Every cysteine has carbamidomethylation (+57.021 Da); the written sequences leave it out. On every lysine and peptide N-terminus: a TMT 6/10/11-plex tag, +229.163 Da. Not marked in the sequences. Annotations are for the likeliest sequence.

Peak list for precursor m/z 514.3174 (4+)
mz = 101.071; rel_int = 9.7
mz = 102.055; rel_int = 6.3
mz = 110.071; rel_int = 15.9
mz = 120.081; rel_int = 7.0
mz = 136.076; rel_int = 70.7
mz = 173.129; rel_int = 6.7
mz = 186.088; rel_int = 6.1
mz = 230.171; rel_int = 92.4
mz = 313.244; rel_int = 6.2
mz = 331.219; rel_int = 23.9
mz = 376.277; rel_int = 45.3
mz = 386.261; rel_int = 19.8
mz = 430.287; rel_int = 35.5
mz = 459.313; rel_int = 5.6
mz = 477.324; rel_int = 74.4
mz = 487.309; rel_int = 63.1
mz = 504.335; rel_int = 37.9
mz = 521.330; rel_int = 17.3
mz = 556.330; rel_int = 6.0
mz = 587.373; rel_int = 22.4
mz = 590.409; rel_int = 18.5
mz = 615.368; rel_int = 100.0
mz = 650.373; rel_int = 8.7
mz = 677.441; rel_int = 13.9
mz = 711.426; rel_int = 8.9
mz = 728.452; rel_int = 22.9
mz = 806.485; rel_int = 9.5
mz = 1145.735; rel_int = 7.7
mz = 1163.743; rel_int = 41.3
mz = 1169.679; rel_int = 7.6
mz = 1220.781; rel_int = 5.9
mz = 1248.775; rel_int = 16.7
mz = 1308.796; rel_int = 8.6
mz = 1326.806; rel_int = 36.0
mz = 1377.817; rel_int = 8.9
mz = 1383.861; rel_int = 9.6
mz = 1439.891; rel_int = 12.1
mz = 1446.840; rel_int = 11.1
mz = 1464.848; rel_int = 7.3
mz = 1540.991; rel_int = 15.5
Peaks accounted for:
376.277,y1
477.324,y2
590.409,y3
677.441,y4
806.485,y5
1163.743,y6
1326.806,y7
1439.891,y8
331.219,b1
430.287,b2
487.309,b3
615.368,b4
728.452,b5
1248.775,b7
1377.817,b8
1464.848,b9
1145.735,y6-H2O
1308.796,y7-H2O
711.426,b5-NH3
1446.840,b9-H2O
459.313,a3
587.373,a4
1220.781,a7
186.088,internal GQ
521.330,internal YK
650.373,internal YKE
101.071,imm Q
102.055,imm E
136.076,imm Y
230.171,cleaved tag
Putative peptide: TVGQLYKESLTK
Probability: 0.99
Modifications: only the fixed ones
Elemental formula: C85[13C]12H163N18[15N]3O26
Theoretical neutral mass: 2053.2392 Da
Precursor error: +0.6 ppm
Backbone bonds with an ion: 11 of 11

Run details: This one is from Homo sapiens. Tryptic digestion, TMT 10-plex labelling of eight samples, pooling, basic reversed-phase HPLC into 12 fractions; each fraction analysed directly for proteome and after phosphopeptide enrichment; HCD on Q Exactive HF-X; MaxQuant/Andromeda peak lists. The proteins underwent trypsin digestion. Acquired on Q Exactive HF-X. Peaks come from MaxQuant's processed lists, in which most multiply charged fragments are given as 1+.